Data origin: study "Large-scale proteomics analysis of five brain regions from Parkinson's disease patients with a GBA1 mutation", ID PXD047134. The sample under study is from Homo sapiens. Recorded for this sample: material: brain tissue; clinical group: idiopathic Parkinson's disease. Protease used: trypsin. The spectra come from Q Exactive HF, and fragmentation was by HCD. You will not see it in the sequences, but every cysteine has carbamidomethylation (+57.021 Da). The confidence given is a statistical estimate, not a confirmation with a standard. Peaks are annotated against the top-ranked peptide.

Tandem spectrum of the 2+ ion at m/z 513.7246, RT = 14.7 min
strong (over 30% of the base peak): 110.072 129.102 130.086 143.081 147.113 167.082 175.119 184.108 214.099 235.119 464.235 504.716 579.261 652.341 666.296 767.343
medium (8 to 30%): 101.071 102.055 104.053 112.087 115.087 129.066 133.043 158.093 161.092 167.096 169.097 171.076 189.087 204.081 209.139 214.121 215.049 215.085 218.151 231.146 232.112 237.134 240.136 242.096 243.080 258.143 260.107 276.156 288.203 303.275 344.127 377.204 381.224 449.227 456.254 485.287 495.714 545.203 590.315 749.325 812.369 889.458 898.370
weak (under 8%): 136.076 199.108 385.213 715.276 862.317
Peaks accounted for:
  129.102 y1-H2O
  504.716 parent-H2O++
  767.343 y7
  666.296 y6
  147.113 y1
  579.261 y5
  464.235 y4
  130.086 y1-NH3
  102.055 immonium E
  232.112 a2
  258.143 y2-H2O
  242.096 b2-H2O
  545.203 b5-H2O
  276.156 y2
  101.071 a1
  243.080 b2-NH3
  189.087 internal TS
  749.325 y7-H2O
  377.204 y3
  161.092 internal TS-CO
  344.127 b3-NH3
  104.053 immonium M
  171.076 internal TS-H2O
  260.107 b2
  862.317 b8-H2O
Top candidate: QMTSDSTEK (0.99)
Modified residues: none
Molecular formula: C39H67N11O19S
Matched intensity: 51%
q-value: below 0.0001
Protein match: Isoform 2 of Breast carcinoma-amplified sequence 1 (BCAS1, O75363-2)
Species: Homo sapiens
Order not fixed by the main ion series: Q1-M2